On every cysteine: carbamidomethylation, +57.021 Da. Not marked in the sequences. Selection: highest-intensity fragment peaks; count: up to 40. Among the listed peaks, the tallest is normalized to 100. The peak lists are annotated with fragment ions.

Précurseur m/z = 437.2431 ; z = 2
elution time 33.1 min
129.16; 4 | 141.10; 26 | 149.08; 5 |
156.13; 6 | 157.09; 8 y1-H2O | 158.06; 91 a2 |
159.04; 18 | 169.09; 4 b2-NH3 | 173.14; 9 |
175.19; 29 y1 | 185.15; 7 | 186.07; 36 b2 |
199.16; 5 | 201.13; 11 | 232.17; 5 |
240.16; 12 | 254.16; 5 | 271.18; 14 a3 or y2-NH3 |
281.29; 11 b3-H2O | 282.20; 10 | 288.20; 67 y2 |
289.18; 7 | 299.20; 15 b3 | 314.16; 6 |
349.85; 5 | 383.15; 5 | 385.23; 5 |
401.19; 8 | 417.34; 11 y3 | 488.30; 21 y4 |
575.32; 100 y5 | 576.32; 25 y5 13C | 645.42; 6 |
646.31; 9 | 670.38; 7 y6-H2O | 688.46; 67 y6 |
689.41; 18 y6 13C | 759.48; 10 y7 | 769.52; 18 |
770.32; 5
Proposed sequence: NALSAELR 0.99
Modified residues: none
Error: +0.1 ppm
Explained intensity: 73%
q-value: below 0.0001
Measured neutral mass: 872.472 Da

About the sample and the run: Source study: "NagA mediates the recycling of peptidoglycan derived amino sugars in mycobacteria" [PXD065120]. Organism(s): Mycolicibacterium smegmatis. Whole-cell proteomics of Mycobacterium smegmatis wild type and a nagA deletion mutant grown in 7H9 medium to mid-exponential phase. The study asks how loss of the GlcNAc-6-P deacetylase NagA changes cell wall related protein abundance. Recorded for this sample: material: whole cells; medium: Middlebrook 7H9; time: mid-exponential phase (OD600 0.8); genotype: nagA deletion mutant. For digestion, trypsin was used. Spectrometer: Orbitrap Fusion. Fragment tolerance: 0.5 m/z.